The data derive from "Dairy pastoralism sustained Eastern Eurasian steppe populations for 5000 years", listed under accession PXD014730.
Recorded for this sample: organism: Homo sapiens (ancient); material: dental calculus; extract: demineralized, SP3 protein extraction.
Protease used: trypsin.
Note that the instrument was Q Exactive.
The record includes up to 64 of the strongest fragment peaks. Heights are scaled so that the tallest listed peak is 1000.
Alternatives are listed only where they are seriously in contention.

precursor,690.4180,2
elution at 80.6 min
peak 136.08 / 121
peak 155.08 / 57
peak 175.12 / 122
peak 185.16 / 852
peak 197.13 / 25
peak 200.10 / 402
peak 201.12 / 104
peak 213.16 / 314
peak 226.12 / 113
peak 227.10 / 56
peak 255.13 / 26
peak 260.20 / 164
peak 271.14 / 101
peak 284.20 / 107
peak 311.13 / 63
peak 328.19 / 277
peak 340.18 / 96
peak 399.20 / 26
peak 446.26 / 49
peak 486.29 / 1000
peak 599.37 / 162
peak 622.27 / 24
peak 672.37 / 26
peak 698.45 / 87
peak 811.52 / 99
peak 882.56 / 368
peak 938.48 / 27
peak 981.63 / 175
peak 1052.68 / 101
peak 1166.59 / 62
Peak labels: y2 (260.20); y4 (486.29); y5 (599.37); y6 (698.45); y7 (811.52); y8 (882.56); y9 (981.63); y10 (1052.68); b3 (200.10); b5 (399.20); b4-NH3 (311.13); int(LV-CO) (185.16); int(LV) (213.16); int(PE) (227.10); int(AAQ) (271.14); int(VAL) (284.20); int(IPE) (340.18)
Proposed peptide: GAAQAVALVIPELK
Estimated confidence: 0.99
Modified residues: none
Formula: C63H110N16O18
Share of listed intensity explained: 80%
Specificity: one end was not made by the enzyme
Order taken from the database: G1-A3, P11-E12, L13-K14